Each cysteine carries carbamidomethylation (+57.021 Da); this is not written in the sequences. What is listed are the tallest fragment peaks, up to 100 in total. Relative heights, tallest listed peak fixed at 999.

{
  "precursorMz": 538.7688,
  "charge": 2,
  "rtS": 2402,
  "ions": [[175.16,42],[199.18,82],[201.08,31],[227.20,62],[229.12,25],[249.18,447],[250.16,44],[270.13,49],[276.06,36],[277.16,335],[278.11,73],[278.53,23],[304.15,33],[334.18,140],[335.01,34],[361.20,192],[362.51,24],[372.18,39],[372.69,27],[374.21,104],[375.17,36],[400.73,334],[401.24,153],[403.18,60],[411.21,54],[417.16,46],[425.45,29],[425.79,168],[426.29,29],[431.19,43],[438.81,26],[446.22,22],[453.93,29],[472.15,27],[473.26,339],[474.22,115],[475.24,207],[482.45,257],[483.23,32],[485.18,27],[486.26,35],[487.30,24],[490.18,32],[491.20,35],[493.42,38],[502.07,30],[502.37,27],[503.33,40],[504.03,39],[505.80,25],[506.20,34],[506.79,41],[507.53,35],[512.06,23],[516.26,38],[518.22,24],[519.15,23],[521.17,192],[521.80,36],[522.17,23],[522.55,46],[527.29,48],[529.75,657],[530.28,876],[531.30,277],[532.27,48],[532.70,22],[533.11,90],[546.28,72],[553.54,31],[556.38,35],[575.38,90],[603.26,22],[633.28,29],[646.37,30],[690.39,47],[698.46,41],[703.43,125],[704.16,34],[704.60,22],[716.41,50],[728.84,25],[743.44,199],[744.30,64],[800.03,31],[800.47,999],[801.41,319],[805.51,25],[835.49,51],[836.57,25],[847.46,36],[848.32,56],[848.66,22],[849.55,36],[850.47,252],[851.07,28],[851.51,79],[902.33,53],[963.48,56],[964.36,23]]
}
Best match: IYGPDPTTGR
Estimated confidence: secure, 98%
Not ruled out: none
Chemical formula: C47H73N13O16; Theoretical neutral mass: 1075.5298 Da; Mass error: -6.3 ppm; Share of listed intensity explained: 47%; Cleavages seen: 6 of 9; Residues the ladder does not order: P6-G9
Explained peaks:
y8: 800.47
parent-H2O 2+: 529.75
a2: 249.18
y9-H2O 2+: 473.26
b2: 277.16
y8 2+: 400.73
y8 M+1: 801.41
y5: 531.30
y9 2+: 482.45
y7: 743.44
b3: 334.18
b5: 546.28
y9: 963.48
y5 M+1: 532.27
b4: 431.19
y1: 175.16
y6: 646.37
y9 M+1: 964.36

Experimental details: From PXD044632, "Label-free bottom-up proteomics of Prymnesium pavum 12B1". Biological source: Prymnesium parvum. Sample conditions: strain: 12B1; material: lyophilized cell pellet; extract: tryptic peptides (urea/SDS lysate). Enzymatic digestion was performed using trypsin. Fragment spectra were generated by CID and measured on Orbitrap Fusion. Expect fragment mass errors of up to 0.5 m/z.